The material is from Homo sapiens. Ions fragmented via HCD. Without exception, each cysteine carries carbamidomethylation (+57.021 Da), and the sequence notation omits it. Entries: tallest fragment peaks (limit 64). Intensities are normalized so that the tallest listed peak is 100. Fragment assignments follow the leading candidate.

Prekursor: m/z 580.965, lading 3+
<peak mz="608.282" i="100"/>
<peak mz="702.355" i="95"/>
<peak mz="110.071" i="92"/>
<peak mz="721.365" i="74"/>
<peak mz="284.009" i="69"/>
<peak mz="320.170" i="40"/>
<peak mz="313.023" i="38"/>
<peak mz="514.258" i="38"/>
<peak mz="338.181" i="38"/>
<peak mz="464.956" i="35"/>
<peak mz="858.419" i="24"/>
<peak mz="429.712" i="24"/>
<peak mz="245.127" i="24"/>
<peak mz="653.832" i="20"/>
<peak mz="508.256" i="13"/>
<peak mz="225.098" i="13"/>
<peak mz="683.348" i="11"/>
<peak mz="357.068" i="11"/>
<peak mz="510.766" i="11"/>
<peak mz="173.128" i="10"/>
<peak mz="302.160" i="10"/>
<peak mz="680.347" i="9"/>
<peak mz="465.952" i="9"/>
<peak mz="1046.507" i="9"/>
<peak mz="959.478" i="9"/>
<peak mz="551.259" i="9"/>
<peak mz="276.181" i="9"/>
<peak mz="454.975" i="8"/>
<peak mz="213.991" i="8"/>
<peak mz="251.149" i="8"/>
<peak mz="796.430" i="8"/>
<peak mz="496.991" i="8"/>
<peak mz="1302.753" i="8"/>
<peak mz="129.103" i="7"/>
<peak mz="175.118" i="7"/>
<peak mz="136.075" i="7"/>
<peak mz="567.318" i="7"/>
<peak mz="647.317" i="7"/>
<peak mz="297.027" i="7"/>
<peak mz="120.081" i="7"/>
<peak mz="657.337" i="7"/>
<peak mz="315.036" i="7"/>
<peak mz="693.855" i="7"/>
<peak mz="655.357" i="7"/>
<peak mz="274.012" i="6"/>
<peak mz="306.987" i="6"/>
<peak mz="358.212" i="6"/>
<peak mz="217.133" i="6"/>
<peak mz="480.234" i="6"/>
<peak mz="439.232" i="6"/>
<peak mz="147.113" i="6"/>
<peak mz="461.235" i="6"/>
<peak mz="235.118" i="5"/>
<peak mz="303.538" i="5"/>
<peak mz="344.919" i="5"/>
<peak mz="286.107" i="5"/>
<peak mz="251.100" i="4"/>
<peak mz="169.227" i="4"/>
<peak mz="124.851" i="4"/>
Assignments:
110.071	imm(H)
120.081	imm(F)
173.128	a2
175.118	y1
217.133	PF-CO internal
225.098	SH internal
235.118	HP internal
245.127	PF internal
251.149	HL internal
320.170	b3-H2O
338.181	b3
358.212	PFL internal
429.712	y8²⁺
439.232	LSTH internal
480.234	y9²⁺
510.766	b9²⁺
514.258	y14³⁺
551.259	y5
567.318	b10²⁺
608.282	y6
653.832	y12²⁺
683.348	PFLSTH internal
693.855	y13-NH3²⁺
702.355	y13²⁺
721.365	y7
858.419	y8
959.478	y9
1046.507	y10
Best candidate: LSHPFLSTHLGSSMAR, probability 99%
Mods: none
Monoisotopic mass: 1739.8777 Da
Organism: Homo sapiens